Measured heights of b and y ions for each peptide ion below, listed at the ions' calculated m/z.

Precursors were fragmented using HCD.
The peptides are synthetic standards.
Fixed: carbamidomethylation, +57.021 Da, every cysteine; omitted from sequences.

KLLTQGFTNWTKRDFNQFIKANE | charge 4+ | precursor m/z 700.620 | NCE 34
peak_mz:148.060 y:610 ion:y1, peak_mz:242.186 y:666 ion:b2, peak_mz:262.103 y:500 ion:y2, peak_mz:321.203 y:55 ion:b6(2+)
peak_mz:333.140 y:222 ion:y3, peak_mz:355.270 y:444 ion:b3, peak_mz:445.261 y:111 ion:b8(2+), peak_mz:456.318 y:111 ion:b4
peak_mz:461.235 y:999 ion:y4, peak_mz:574.320 y:444 ion:y5, peak_mz:584.377 y:111 ion:b5, peak_mz:641.398 y:277 ion:b6
peak_mz:691.347 y:55 ion:y11(2+), peak_mz:721.388 y:222 ion:y6, peak_mz:739.368 y:111 ion:y18(3+), peak_mz:755.394 y:111 ion:y12(2+)
peak_mz:782.054 y:55 ion:y19(3+), peak_mz:788.466 y:166 ion:b7, peak_mz:805.918 y:277 ion:y13(2+), peak_mz:815.736 y:111 ion:y20(3+)
peak_mz:849.446 y:55 ion:y7, peak_mz:853.431 y:111 ion:y21(3+), peak_mz:889.514 y:111 ion:b8, peak_mz:898.958 y:111 ion:y14(2+)
peak_mz:955.979 y:111 ion:y15(2+), peak_mz:976.013 y:55 ion:b16(2+), peak_mz:1003.557 y:111 ion:b9, peak_mz:1006.503 y:166 ion:y16(2+)
peak_mz:1108.548 y:222 ion:y18(2+)

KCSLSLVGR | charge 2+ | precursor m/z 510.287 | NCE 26
peak_mz:175.119 y:30 ion:y1, peak_mz:232.140 y:60 ion:y2, peak_mz:289.133 y:140 ion:b2, peak_mz:331.209 y:50 ion:y3
peak_mz:376.165 y:20 ion:b3, peak_mz:444.293 y:50 ion:y4, peak_mz:446.239 y:90 ion:y8(2+), peak_mz:489.249 y:40 ion:b4
peak_mz:531.325 y:200 ion:y5, peak_mz:576.281 y:20 ion:b5, peak_mz:644.409 y:110 ion:y6, peak_mz:689.365 y:20 ion:b6
peak_mz:731.441 y:639 ion:y7, peak_mz:788.433 y:30 ion:b7, peak_mz:845.455 y:10 ion:b8, peak_mz:891.472 y:999 ion:y8

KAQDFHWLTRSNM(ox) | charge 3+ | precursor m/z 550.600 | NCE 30
peak_mz:110.071 y:592 ion:Imm-H, peak_mz:166.053 y:999 ion:y1, peak_mz:200.139 y:79 ion:b2, peak_mz:280.096 y:105 ion:y2
peak_mz:364.180 y:316 ion:b6(2+), peak_mz:443.225 y:500 ion:b4, peak_mz:457.219 y:289 ion:b7(2+), peak_mz:462.224 y:92 ion:y7(2+)
peak_mz:513.761 y:92 ion:b8(2+), peak_mz:523.229 y:79 ion:y4, peak_mz:530.753 y:171 ion:y8(2+), peak_mz:564.285 y:39 ion:b9(2+)
peak_mz:590.293 y:224 ion:b5, peak_mz:604.287 y:381 ion:y9(2+), peak_mz:624.277 y:487 ion:y5, peak_mz:642.336 y:53 ion:b10(2+)
peak_mz:661.801 y:39 ion:y10(2+), peak_mz:725.830 y:210 ion:y11(2+), peak_mz:727.352 y:605 ion:b6, peak_mz:737.361 y:749 ion:y6
peak_mz:742.873 y:158 ion:b12(2+), peak_mz:761.349 y:710 ion:y12(2+), peak_mz:923.440 y:552 ion:y7

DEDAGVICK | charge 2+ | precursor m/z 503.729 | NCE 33
peak_mz:147.113 y:290 ion:y1, peak_mz:245.077 y:799 ion:b2, peak_mz:307.143 y:999 ion:y2, peak_mz:324.181 y:10 ion:y6(2+)
peak_mz:360.104 y:539 ion:b3, peak_mz:420.228 y:629 ion:y3, peak_mz:431.141 y:40 ion:b4, peak_mz:488.162 y:70 ion:b5
peak_mz:519.296 y:120 ion:y4, peak_mz:576.317 y:689 ion:y5, peak_mz:587.231 y:40 ion:b6, peak_mz:647.354 y:420 ion:y6
peak_mz:762.381 y:799 ion:y7

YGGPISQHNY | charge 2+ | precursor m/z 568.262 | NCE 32
peak_mz:182.081 y:430 ion:y1, peak_mz:221.092 y:509 ion:b2, peak_mz:278.114 y:260 ion:b3, peak_mz:296.124 y:120 ion:y2
peak_mz:375.166 y:70 ion:b4, peak_mz:420.704 y:20 ion:b8(2+), peak_mz:429.709 y:410 ion:y7(2+), peak_mz:433.183 y:769 ion:y3
peak_mz:458.220 y:90 ion:y8(2+), peak_mz:488.250 y:30 ion:b5, peak_mz:561.242 y:90 ion:y4, peak_mz:648.274 y:999 ion:y5
peak_mz:761.358 y:340 ion:y6, peak_mz:840.400 y:30 ion:b8, peak_mz:858.410 y:260 ion:y7, peak_mz:915.432 y:270 ion:y8
peak_mz:954.443 y:50 ion:b9, peak_mz:972.453 y:619 ion:y9

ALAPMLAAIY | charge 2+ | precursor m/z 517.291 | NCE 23
peak_mz:182.081 y:869 ion:y1, peak_mz:185.128 y:180 ion:b2, peak_mz:256.166 y:120 ion:b3, peak_mz:295.165 y:260 ion:y2
peak_mz:437.239 y:80 ion:y4, peak_mz:484.259 y:120 ion:b5, peak_mz:597.343 y:180 ion:b6, peak_mz:668.380 y:390 ion:b7
peak_mz:739.417 y:999 ion:b8, peak_mz:852.501 y:420 ion:b9